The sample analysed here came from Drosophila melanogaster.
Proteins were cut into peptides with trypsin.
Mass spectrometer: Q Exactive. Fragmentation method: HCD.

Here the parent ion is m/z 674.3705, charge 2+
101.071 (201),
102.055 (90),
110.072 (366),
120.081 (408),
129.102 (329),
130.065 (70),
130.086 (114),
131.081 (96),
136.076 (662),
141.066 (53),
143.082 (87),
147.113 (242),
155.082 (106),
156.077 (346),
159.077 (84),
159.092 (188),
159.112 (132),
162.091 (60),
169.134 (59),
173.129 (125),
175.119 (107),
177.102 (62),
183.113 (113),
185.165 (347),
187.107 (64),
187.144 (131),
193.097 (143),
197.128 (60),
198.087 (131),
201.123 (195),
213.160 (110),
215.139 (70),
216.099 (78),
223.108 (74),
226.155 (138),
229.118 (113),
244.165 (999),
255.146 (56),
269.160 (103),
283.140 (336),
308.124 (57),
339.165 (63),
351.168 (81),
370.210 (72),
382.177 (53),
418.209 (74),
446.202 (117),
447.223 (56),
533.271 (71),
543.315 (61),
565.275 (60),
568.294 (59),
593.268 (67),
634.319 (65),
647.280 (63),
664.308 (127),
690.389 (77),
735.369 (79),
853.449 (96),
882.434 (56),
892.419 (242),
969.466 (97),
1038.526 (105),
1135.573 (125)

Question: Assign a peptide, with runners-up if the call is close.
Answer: IVPGQYFAIDPK 0.99

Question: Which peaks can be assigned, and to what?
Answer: 244.165: y2, 136.076: imm. Y, 120.081: imm. F, 185.165: a2, 283.140: internal PGQ, 129.102: y1-H2O, 147.113: y1, 101.071: imm. Q, 226.155: y2-H2O, 664.308: internal PGQYFA, 1135.573: y10, 446.202: internal PGQY, 130.086: y1-NH3, 213.160: b2, 1038.526: y9, 853.449: y7, 690.389: y6, 593.268: internal PGQYF, 543.315: y5, 568.294: y10 2+, 447.223: internal FAID, 382.177: internal YFA